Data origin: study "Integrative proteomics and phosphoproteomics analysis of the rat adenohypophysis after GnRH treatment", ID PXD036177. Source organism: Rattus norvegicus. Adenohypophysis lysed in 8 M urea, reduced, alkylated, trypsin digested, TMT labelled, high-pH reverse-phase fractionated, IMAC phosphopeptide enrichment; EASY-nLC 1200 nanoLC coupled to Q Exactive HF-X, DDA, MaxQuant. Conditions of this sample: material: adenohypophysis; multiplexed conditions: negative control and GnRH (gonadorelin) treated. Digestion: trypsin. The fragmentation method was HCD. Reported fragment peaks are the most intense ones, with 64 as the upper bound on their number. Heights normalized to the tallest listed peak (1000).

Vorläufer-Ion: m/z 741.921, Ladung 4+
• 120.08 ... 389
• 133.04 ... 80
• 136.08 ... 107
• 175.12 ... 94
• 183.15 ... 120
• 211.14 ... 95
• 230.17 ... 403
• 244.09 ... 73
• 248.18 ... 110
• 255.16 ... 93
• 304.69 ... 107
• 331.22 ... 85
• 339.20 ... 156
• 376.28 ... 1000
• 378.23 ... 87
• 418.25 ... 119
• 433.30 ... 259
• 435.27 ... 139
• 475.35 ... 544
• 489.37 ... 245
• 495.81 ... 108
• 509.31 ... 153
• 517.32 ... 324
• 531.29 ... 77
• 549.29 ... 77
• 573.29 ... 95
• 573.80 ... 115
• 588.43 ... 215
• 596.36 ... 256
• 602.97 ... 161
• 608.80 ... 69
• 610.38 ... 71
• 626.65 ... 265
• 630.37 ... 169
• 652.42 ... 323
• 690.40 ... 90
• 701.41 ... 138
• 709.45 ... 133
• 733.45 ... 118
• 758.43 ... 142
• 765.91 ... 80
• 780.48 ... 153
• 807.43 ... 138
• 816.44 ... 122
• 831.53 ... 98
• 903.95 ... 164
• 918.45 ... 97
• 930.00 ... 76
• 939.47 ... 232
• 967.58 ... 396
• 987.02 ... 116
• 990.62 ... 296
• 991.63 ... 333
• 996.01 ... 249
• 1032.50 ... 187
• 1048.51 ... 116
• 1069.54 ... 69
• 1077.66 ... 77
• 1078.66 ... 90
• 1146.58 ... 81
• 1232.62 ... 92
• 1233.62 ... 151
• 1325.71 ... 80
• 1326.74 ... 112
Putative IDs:
* [+229.1629]-EQTLGPEHPAVAATLNNLAVLYGK[+229.1629] (90%)
PTMs: a TMT 6/10/11-plex tag on the N-terminus and a TMT 6/10/11-plex tag on K24
Backbone bonds with an ion: 10 of 23
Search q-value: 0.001
Organism: Rattus norvegicus
Measured neutral mass: 2963.655 Da
Stretches of unproven order: E1-L4, P6-A13, L15-N16, L18-V20
Marked peaks:
m/z 136.08: imm(Y)
m/z 230.17: whole tag
m/z 331.22: a1
m/z 339.20: int. PAVA
m/z 376.28: y1
m/z 433.30: y2
m/z 596.36: y3
m/z 701.41: b4
m/z 709.45: y4
m/z 758.43: b5
m/z 765.91: b13^2
m/z 807.43: b14-18^2
m/z 816.44: b14^2
m/z 930.00: b16^2
m/z 987.02: b17^2
Probably co-isolated: [+229.1629]-ALTDAGC[+57.0215]NLSPLQYIK[+229.1629], charge 3, m/z 741.42; its peaks: b4 630.37, y3 652.42, y4 780.48, b7 918.45, y6 990.62, b8 1032.50, y7 1077.66, b10 1232.62